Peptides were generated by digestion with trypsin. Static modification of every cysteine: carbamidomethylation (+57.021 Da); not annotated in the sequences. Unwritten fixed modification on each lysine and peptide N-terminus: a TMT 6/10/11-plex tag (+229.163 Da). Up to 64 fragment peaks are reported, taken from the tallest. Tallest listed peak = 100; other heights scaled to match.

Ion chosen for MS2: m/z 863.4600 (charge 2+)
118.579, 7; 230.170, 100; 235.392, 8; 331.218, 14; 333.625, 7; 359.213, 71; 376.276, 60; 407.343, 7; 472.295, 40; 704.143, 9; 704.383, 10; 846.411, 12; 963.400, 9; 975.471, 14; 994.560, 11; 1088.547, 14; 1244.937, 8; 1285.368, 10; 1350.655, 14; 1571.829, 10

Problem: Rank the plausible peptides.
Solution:
1. ELMEGGELFDK | near certain

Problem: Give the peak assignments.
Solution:
| m/z | ion |
|---|---|
| 230.17 | cleaved tag |
| 331.22 | a1 |
| 359.21 | b1 |
| 376.28 | y1 |
| 472.30 | b2 |
| 846.41 | b6 |
| 975.47 | b7 |
| 994.56 | y7 |
| 1088.55 | b8 |
| 1350.66 | b10 |

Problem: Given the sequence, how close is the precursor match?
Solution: The mass error is -0.4 ppm, as the calculated m/z is 863.4603.